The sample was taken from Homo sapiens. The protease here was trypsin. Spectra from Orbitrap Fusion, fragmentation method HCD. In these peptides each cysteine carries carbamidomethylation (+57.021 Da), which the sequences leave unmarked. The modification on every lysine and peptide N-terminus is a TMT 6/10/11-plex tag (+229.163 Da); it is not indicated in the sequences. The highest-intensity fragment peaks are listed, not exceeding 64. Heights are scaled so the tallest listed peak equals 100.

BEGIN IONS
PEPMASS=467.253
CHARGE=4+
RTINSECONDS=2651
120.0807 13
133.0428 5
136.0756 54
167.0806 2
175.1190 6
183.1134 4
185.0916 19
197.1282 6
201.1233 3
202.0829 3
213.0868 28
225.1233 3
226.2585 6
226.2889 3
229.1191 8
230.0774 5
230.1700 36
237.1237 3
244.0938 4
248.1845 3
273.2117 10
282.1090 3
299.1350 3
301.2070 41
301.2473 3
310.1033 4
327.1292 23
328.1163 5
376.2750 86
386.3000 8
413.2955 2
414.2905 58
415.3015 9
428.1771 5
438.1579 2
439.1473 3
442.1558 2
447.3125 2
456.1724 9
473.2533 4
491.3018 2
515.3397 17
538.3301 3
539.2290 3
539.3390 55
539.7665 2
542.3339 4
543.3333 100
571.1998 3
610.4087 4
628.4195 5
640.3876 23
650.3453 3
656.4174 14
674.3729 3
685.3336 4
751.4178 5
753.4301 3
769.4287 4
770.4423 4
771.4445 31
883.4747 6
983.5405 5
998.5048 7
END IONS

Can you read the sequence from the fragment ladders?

Precursor record: m/z 467.253 | charge 4+ | neutral mass 1864.983 Da.

y series read C-terminus first; origin at water plus a proton (19.018):
y1 376.2750: +357.2572 = K(+229.16)
y2 539.3390: +163.0640 = Y
y3 640.3876: +101.0486 = T
y4 769.4287: +129.0411 = E
y5 883.4747: +114.0460 = N
y6 998.5048: +115.0301 = D
Remainder from the last y ion to MH+: 867.49 = an open gap

b series, N-terminal residue first, counted from a proton (1.007):
b1 301.2070: +300.1997 = A with the terminal +229.16
b2 414.2905: +113.0835 = L/I
b3 543.3333: +129.0428 = E
b4 656.4174: +113.0841 = L/I
b5 771.4445: +115.0271 = D

b 771.4445 plus y 998.5048 differs from the neutral mass plus two protons by 97.05 = P

The match is the peptide ALELDPDNETYK. Its calculated mass is 1864.982 Da. Caveat: nothing in these steps tells L from I.

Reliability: very strong, 99%
Assigned peaks:
136.08 → imm Y
185.09 → DP-28 internal
201.12 → LD-28 internal
202.08 → DN-28 internal
213.09 → DP internal
229.12 → LD internal
230.08 → DN internal
230.17 → tag ion
244.09 → NE internal
273.21 → a1
301.21 → b1
327.13 → PDN internal
328.12 → DPD internal
376.28 → y1
386.30 → a2
414.29 → b2
442.16 → DPDN internal
456.17 → PDNE internal
515.34 → a3
539.34 → y2
539.77 → y7-17(2+)
543.33 → b3
628.42 → a4
640.39 → y3
656.42 → b4
751.42 → y4-18
753.43 → b5-18
769.43 → y4
771.44 → b5
883.47 → y5
998.50 → y6